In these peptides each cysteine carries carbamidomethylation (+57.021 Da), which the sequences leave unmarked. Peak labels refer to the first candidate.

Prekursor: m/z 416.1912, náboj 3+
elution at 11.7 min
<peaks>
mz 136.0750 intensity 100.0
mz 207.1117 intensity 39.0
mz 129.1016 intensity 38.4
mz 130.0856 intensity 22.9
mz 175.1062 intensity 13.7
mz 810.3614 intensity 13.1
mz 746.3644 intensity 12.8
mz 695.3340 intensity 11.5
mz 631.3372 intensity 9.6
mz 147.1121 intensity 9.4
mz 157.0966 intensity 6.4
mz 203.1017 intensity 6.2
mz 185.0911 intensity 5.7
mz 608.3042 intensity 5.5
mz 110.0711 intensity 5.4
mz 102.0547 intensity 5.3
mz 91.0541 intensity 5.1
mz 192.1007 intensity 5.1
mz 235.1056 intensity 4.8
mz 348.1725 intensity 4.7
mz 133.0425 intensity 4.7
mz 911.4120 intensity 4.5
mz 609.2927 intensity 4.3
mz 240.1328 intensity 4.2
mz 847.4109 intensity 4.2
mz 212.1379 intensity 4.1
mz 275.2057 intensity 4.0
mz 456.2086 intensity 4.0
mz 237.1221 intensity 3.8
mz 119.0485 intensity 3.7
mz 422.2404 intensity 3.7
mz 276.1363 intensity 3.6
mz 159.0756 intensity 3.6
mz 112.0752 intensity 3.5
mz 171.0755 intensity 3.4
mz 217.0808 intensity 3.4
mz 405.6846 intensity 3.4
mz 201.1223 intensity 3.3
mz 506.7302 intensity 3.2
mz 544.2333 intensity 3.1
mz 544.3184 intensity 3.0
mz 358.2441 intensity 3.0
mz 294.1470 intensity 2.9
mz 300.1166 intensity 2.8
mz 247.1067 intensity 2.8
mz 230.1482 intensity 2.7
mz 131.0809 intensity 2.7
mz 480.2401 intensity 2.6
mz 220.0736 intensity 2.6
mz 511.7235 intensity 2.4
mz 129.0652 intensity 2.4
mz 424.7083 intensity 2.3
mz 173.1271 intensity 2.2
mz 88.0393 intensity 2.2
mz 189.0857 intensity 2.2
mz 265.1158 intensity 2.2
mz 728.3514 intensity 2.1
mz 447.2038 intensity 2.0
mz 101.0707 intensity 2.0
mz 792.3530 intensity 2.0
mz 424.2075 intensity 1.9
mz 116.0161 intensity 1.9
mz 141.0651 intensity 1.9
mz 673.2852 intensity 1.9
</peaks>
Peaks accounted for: imm Y 136.08; a2 207.11; y1-H2O 129.10; y1-NH3 130.09; int(TT-CO) 175.11; y7 810.36; y7-CH4SO 746.36; y6 695.33; y6-CH4SO 631.34; y1 147.11; int(TT) 203.10; int(TT-H2O) 185.09; y5 608.30; imm E 102.05; b2 235.11; y6^2 348.17; y8 911.41; y8-CH4SO 847.41; y2 275.21; y8^2 456.21; int(YT-CO) 237.12; y3 422.24; int(M(ox)K) 276.14; int(TD) 217.08; y7^2 405.68; y9^2 506.73; y3-CH4SO 358.24; int(YT-H2O) 247.11; imm D 88.04; int(TD-CO) 189.09; int(YT) 265.12; y8-H2O^2 447.20; y7-H2O 792.35; y8-CH4SO^2 424.21
Top hit: AYTTDSGEM(ox)KK (secure, 99%)
Modified residues: oxidation on M9
Monoisotopic mass: 1245.5547 Da
Mass error: -2.4 ppm
Matched intensity: 79%
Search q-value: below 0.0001
From protein: TRPA1 (MEDL_34026, A0A8S3SII9)
Position in protein: 833-843

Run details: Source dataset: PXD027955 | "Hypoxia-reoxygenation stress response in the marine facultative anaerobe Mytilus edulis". Organism of origin: Mytilus edulis. Sample conditions: material: digestive gland mitochondria; extract: phosphoprotein enrichment; treatment: normoxic control. Digestion protease: trypsin. What were the spectra measured on? Q Exactive.